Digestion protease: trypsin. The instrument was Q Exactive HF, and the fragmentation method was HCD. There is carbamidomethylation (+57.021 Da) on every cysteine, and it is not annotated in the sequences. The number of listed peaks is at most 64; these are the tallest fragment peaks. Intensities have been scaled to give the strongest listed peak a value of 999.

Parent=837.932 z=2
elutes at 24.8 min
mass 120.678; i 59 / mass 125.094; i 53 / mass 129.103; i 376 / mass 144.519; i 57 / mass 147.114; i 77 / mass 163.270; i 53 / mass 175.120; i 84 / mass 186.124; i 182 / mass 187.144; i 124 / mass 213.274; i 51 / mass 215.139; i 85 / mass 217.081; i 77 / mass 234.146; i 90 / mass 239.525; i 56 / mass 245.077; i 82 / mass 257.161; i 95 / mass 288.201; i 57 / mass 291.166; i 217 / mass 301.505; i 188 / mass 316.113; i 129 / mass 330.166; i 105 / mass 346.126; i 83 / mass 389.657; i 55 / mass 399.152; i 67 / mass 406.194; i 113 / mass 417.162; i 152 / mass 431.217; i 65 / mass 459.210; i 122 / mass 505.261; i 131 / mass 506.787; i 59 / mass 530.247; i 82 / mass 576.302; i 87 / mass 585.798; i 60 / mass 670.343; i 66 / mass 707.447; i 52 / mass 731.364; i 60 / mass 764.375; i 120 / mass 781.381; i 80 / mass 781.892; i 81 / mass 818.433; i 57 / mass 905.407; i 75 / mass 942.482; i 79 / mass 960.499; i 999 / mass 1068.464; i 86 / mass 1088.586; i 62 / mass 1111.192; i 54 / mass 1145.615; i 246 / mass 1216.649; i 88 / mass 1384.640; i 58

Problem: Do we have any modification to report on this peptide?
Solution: No, none.

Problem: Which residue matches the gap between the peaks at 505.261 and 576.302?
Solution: The gap is 71.041, which matches alanine (A), residue mass 71.037.

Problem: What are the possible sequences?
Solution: ITDEAGKPVTSAVDGSK
Est. probability: 99%

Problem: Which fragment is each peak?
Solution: 147.114 y1, 234.146 y2, 291.166 y3, 406.194 y4, 505.261 y5, 576.302 y6, 764.375 y8, 960.499 y10, 1088.586 y11, 1145.615 y12, 1216.649 y13, 781.381 y16++, 215.139 b2, 330.166 b3, 459.210 b4, 530.247 b5, 585.798 b12++, 129.103 y1-H2O, 942.482 y10-H2O, 187.144 a2, 431.217 a4, 186.124 internal GK, 217.081 internal TD, 245.077 internal DE, 257.161 internal AGK, 316.113 internal DEA, 346.126 internal TDE, 417.162 internal TDEA